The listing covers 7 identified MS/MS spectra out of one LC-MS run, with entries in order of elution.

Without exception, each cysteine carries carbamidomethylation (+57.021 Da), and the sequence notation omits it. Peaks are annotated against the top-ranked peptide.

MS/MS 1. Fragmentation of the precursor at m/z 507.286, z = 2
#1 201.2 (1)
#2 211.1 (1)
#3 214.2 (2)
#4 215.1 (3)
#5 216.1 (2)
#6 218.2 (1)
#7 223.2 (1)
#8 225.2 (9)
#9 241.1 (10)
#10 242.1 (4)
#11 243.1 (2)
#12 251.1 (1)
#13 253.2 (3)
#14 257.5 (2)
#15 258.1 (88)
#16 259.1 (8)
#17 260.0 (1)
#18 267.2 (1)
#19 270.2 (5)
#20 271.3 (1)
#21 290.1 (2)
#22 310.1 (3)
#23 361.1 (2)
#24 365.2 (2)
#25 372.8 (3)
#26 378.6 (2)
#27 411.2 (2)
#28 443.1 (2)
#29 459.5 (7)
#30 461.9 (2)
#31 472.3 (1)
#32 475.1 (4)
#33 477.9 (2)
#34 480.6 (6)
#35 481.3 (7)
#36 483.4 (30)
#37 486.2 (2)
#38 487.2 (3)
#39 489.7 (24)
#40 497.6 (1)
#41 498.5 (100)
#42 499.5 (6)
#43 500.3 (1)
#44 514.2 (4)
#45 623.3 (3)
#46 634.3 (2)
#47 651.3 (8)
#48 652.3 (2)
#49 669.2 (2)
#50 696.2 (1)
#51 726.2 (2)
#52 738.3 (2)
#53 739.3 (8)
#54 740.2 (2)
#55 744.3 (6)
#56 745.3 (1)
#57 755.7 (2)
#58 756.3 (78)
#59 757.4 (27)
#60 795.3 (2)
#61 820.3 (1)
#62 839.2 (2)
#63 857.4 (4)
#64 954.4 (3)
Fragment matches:
- 744.3: y6
- 857.4: y7 +L
- 270.2: b2 +RL
- 514.2: b4 +PF
- 651.3: b5 +H
- 738.3: b6 +S
- 253.2: b2-NH3
- 634.3: b5-NH3
- 623.3: a5
- 258.1: y2-H2O or b4^2
- 498.5: prec-H2O^2
- 652.3: b5 M+1
- 745.3: y6 M+1
Leading candidate: RLPFHSTR, 0.99
Theoretical neutral mass: 1012.5566 Da
Intensity explained: 44%
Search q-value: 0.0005
Observed mass: 1012.557 Da
Residues whose order the peaks leave open: P3-F4, T7-R8

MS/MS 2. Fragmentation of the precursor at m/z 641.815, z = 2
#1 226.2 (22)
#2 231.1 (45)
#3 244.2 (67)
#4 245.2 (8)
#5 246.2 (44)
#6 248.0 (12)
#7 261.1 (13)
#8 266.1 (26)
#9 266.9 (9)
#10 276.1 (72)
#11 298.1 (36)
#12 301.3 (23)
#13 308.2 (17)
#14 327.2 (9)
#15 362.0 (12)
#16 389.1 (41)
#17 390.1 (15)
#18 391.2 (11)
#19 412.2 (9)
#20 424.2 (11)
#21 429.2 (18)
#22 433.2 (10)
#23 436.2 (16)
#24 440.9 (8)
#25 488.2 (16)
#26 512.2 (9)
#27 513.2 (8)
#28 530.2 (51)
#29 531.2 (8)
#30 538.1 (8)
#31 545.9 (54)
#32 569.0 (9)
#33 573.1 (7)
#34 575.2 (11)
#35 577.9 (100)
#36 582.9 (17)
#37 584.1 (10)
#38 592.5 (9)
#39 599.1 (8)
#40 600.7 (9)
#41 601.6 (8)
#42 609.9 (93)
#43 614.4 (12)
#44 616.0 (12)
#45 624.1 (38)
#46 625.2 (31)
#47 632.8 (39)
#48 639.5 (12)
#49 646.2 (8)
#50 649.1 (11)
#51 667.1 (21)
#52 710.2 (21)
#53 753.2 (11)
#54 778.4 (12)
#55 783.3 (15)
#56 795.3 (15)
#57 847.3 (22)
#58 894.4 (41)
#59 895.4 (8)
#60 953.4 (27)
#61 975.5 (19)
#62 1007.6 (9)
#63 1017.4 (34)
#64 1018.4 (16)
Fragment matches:
- 261.1: y2 +NK
- 362.0: y3 +T
- 433.2: y4 +A
- 530.2: y5 +P
- 795.3: y7 +QH
- 894.4: y8 +V
- 1007.6: y9 +I
- 276.1: b2 +DC
- 389.1: b3 +I
- 488.2: b4 +V
- 753.2: b6 +QH
- 778.4: y7-NH3
- 248.0: a2
- 632.8: prec-H2O^2
- 390.1: b3 M+1
- 531.2: y5 M+1
- 895.4: y8 M+1
Leading candidate: DCIVQHPATNK, 0.99
Theoretical neutral mass: 1281.6136 Da
Intensity explained: 27%
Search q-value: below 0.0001
Observed mass: 1281.615 Da
Residues whose order the peaks leave open: D1-C2, Q5-H6, N10-K11

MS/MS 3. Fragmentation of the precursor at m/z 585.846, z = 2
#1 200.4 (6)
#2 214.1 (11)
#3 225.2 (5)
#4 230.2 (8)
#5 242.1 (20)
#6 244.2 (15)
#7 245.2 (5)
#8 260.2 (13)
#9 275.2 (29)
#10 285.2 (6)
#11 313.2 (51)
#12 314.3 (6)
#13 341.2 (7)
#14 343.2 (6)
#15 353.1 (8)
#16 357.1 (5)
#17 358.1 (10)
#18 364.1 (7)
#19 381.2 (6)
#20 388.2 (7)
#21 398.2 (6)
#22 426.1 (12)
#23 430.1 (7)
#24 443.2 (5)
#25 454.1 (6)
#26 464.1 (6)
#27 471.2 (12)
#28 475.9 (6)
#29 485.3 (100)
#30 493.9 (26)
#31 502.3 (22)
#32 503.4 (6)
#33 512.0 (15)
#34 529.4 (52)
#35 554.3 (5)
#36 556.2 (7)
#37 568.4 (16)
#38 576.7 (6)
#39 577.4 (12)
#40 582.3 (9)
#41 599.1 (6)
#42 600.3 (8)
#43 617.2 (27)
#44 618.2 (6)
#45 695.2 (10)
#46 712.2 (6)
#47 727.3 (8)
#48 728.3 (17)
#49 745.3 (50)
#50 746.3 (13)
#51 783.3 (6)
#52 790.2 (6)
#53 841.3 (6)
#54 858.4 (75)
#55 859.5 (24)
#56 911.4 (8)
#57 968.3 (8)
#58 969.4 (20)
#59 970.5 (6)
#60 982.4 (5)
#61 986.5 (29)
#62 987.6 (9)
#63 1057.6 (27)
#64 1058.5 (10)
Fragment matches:
- 275.2: y2 +KK
- 388.2: y3 +I
- 502.3: y4 +N
- 617.2: y5 +D
- 745.3: y6 +Q
- 858.4: y7 +L
- 986.5: y8 +Q
- 493.9: y8^2
- 1057.6: y9 +A
- 529.4: y9^2
- 313.2: b3 +IAQ
- 426.1: b4 +L
- 554.3: b5 +Q
- 783.3: b7 +DN
- 600.3: y5-NH3
- 727.3: y6-H2O
- 728.3: y6-NH3
- 969.4: y8-NH3
- 285.2: a3
- 398.2: a4
- 485.3: y4-NH3 or y8-H2O^2
- 503.4: y4 M+1
- 618.2: y5 M+1
- 746.3: y6 M+1
- 859.5: y7 M+1
- 970.5: y8-NH3 M+1
- 987.6: y8 M+1
- 1058.5: y9 M+1
Leading candidate: IAQLQDNIKK, 0.99
Theoretical neutral mass: 1169.6768 Da
Intensity explained: 69%
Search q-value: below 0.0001
Observed mass: 1169.677 Da
Residues whose order the peaks leave open: none

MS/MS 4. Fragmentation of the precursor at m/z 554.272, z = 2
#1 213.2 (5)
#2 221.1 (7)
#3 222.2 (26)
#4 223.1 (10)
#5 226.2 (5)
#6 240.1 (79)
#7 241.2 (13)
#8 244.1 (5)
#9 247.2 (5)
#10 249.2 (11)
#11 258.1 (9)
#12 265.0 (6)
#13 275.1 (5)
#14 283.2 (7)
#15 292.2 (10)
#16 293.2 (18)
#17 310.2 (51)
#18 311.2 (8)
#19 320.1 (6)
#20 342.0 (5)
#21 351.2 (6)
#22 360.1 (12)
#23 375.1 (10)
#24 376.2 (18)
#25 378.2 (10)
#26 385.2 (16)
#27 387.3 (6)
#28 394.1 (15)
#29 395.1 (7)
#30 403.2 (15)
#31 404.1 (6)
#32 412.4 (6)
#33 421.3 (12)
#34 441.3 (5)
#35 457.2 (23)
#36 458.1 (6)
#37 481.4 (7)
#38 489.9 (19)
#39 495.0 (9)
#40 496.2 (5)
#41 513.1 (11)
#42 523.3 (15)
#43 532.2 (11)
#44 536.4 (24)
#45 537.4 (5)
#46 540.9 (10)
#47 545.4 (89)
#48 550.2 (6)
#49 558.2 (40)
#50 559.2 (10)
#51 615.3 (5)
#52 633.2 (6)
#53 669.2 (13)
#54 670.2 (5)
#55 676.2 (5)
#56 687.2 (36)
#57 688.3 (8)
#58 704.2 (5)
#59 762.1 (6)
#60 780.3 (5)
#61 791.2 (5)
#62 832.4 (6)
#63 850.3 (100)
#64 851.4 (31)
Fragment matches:
- 310.2: y2 +YK
- 457.2: y3 +F
- 558.2: y4 +T
- 687.2: y5 +E
- 850.3: y6 +Y
- 489.9: y7^2 +K
- 258.1: b2 +EK
- 421.3: b3 +Y
- 550.2: b4 +E
- 292.2: y2-H2O
- 669.2: y5-H2O
- 832.4: y6-H2O
- 240.1: b2-H2O
- 403.2: b3-H2O
- 532.2: b4-H2O
- 633.2: b5-H2O
- 780.3: b6-H2O
- 545.4: prec-H2O^2
- 458.1: y3 M+1
- 559.2: y4 M+1
- 688.3: y5 M+1
- 851.4: y6 M+1
Leading candidate: EKYETFYK, 0.99
Theoretical neutral mass: 1106.5284 Da
Intensity explained: 61%
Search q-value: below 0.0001
Observed mass: 1106.529 Da
Residues whose order the peaks leave open: Y7-K8

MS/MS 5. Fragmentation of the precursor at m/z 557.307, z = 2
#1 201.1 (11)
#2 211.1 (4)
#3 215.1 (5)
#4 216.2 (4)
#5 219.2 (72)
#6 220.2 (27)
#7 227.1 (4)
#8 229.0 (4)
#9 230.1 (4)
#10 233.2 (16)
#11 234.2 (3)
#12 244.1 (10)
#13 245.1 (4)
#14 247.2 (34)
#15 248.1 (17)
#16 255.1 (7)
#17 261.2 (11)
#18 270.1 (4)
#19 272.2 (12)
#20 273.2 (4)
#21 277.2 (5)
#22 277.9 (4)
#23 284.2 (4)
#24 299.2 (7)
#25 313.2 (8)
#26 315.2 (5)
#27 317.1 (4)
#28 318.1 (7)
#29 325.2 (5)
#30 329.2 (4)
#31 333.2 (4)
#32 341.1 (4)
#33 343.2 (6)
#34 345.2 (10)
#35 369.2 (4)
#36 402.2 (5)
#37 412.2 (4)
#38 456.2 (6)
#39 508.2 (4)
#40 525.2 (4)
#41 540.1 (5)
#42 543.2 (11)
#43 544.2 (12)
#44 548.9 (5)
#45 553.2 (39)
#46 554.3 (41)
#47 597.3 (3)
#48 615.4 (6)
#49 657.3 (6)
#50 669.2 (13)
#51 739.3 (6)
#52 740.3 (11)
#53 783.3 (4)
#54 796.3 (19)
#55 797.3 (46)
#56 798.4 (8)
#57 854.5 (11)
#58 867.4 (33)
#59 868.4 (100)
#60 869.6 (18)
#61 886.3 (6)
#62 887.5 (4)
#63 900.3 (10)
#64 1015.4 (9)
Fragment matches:
- 272.2: y2 +PR
- 343.2: y3 +A
- 456.2: y4 +L
- 553.2: y5 +P
- 739.3: y7 +GE
- 796.3: y8 +G
- 867.4: y9 +A
- 247.2: b2 +VF
- 318.1: b3 +A
- 255.1: y2-NH3
- 229.0: b2-H2O
- 543.2: b6-H2O
- 219.2: a2
Leading candidate: VFAGGEPLAPR, 0.99
Theoretical neutral mass: 1112.5978 Da
Intensity explained: 33%
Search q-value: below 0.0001
Observed mass: 1112.599 Da
Residues whose order the peaks leave open: V1-F2, G5-E6, P10-R11

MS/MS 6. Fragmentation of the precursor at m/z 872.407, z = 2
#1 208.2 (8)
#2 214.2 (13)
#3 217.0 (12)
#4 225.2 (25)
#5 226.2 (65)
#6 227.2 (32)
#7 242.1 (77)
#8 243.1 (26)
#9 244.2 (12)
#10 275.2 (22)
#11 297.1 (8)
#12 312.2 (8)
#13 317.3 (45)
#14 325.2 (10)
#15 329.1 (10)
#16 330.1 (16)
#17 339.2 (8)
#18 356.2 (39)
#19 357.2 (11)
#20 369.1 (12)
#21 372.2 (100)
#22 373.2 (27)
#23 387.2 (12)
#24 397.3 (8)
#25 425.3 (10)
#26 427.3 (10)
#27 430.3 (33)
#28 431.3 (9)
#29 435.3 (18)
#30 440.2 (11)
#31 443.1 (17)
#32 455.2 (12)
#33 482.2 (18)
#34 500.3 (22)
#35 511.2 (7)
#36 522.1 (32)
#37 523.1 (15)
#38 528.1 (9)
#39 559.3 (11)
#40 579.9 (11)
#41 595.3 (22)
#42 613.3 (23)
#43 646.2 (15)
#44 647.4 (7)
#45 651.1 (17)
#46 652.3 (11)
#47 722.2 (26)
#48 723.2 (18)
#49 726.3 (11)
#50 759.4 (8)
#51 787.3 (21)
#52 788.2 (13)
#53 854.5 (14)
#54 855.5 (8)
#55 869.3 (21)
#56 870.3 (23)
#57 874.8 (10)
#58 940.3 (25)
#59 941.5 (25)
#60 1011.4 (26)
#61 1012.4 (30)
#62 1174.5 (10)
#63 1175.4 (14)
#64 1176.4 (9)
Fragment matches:
- 275.2: y3 +GAK
- 522.1: y5 +SC
- 651.1: y6 +E
- 722.2: y7 +A
- 869.3: y8 +F
- 940.3: y9 +A
- 1011.4: y10 +A
- 1174.5: y11 +Y
- 242.1: b2 +LQ
- 356.2: b3 +N
- 455.2: b4 +V
- 225.2: b2-NH3
- 339.2: b3-NH3
- 787.3: b7-NH3
- 214.2: a2
- 427.3: a4
- 435.3: y4 or y8^2
- 357.2: b3 M+1
- 523.1: y5 M+1
- 788.2: b7-NH3 M+1
Leading candidate: LQNVDYAAFAESCGAK, 0.99
Theoretical neutral mass: 1742.7934 Da
Intensity explained: 35%
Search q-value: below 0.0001
Observed mass: 1742.799 Da
Residues whose order the peaks leave open: L1-Q2, S12-C13, G14-K16

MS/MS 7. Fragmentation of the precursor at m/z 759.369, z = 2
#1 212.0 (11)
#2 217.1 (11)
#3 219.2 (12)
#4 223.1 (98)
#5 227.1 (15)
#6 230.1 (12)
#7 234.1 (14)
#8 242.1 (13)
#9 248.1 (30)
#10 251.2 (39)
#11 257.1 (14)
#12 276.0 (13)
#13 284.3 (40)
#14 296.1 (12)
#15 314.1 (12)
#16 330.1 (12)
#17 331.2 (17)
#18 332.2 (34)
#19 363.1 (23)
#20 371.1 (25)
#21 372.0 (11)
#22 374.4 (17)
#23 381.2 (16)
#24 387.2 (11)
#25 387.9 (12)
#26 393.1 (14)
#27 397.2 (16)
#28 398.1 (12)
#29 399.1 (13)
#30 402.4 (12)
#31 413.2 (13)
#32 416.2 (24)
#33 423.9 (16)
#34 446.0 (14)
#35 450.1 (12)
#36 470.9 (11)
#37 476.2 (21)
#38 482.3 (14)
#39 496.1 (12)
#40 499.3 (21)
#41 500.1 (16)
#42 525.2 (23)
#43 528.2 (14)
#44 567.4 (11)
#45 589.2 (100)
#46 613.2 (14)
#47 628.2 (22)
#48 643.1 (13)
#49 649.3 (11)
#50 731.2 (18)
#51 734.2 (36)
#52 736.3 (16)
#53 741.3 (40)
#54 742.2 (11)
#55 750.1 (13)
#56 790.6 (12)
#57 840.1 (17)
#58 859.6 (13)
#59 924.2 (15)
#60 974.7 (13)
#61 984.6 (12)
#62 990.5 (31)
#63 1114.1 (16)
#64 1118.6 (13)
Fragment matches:
- 234.1: y2 +SK
- 649.3: y6
- 251.2: b2 +HI
- 217.1: y2-NH3
- 332.2: b3-H2O
- 736.3: b6-H2O
- 223.1: a2
Leading candidate: HIVMLCDMNGLSK, 0.90
Theoretical neutral mass: 1516.7200 Da
Intensity explained: 18%
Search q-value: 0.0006
Observed mass: 1516.723 Da
Residues whose order the peaks leave open: H1-I2, V3-D7, M8-L11, S12-K13

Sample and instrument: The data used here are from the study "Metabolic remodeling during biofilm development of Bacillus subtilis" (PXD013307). This one is from Bacillus subtilis subsp. subtilis NCIB 3610 = ATCC 6051 = DSM 10. The digestion used trypsin. Tandem mass spectra were obtained by HCD. MS2 resolution: low (0.5 m/z tolerance).